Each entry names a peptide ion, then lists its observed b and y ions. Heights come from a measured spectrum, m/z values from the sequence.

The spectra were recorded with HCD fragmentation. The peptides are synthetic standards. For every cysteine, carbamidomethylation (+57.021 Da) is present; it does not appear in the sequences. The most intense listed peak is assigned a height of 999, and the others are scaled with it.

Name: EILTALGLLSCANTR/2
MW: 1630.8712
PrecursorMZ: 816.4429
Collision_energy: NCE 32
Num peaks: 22
175.119 59 y1
243.134 268 b2
276.167 38 y2
356.218 83 b3
390.210 40 y3
457.266 52 b4
461.247 63 y4
528.303 108 b5
552.795 4 y10++
621.277 155 y5
641.387 30 b6
698.408 71 b7
708.309 480 y6
811.492 32 b8
821.393 421 y7
924.576 7 b9
934.477 205 y8
991.499 999 y9
1104.583 434 y10
1175.620 260 y11
1276.668 221 y12
1389.752 67 y13

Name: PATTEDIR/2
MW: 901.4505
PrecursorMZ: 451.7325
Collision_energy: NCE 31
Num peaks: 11
169.097 422 b2
175.119 134 y1
270.145 129 b3
288.203 999 y2
403.230 64 y3
532.273 87 y4
615.262 128 b6
633.320 235 y5
728.346 21 b7
734.368 845 y6
805.405 710 y7

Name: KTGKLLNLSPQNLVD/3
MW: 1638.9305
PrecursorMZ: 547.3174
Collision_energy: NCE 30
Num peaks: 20
134.045 40 y1
230.150 12 b2
233.113 231 y2
287.171 5 b3
346.197 4 y3
415.266 9 b4
434.784 14 b8++
478.300 161 b9++
526.827 44 b10++
528.350 10 b5
590.856 462 b11++
641.434 24 b6
647.878 999 b12++
704.420 310 b13++
753.954 6 b14++
755.477 16 b7
868.561 40 b8
955.594 107 b9
1180.705 11 b11
1294.748 6 b12

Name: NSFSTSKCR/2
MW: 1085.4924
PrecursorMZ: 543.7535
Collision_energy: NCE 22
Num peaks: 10
175.119 115 y1
202.082 384 b2
335.150 122 y2
349.151 340 b3
443.216 999 y7++
486.732 708 y8++
550.277 261 y4
651.324 341 y5
738.356 924 y6
885.425 443 y7

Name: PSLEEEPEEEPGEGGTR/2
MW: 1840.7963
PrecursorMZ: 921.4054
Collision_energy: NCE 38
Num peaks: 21
175.119 160 y1
185.092 358 b2
298.176 182 b3
333.188 30 y3
390.210 255 y4
427.219 194 b4
519.252 29 y5
556.261 117 b5
576.274 31 y6
579.257 27 y11++
673.326 787 y7
685.304 52 b6
802.369 186 y8
931.412 159 y9
1060.454 68 y10
1157.507 999 y11
1286.550 156 y12
1415.592 135 y13
1544.635 95 y14
1657.719 31 y15
1744.751 35 y16

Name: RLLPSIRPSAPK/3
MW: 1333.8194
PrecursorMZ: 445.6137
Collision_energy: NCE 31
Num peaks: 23
147.113 43 y1
240.668 3 b4++
244.166 154 y2
250.147 6 y5++
270.192 12 b2
315.203 9 y3
383.277 52 b3
384.740 4 y7++
402.235 4 y4
418.777 68 b7++
476.782 31 y9++
499.287 34 y5
510.819 187 b9++
546.338 999 b10++
567.361 26 b5
589.866 4 y11++
594.864 23 b11++
655.389 5 y6
680.445 13 b6
768.473 4 y7
855.505 9 y8
952.557 26 y9
1065.641 5 y10

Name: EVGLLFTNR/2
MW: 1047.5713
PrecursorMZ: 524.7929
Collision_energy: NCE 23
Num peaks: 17
175.119 14 y1
229.118 199 b2
286.140 104 b3
289.162 63 y2
325.685 46 y5++
390.210 319 y3
399.224 130 b4
410.737 49 y7++
460.272 28 y8++
512.308 91 b5
537.278 999 y4
650.362 978 y5
659.376 25 b6
760.424 4 b7
763.446 64 y6
820.468 654 y7
919.536 6 y8

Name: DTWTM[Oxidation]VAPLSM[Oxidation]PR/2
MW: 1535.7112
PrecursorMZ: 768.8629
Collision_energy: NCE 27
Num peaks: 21
175.119 21 y1
217.082 28 b2
272.172 106 y2
358.692 7 y6++
403.161 55 b3
419.207 91 y3
504.209 104 b4
506.239 82 y4
517.262 16 y9++
567.786 65 y10++
619.323 17 y5
651.244 81 b5
660.826 66 y11++
716.376 999 y6
750.313 93 b6
787.413 709 y7
821.350 80 b7
886.482 284 y8
1031.487 7 b9
1033.517 150 y9
1134.565 127 y10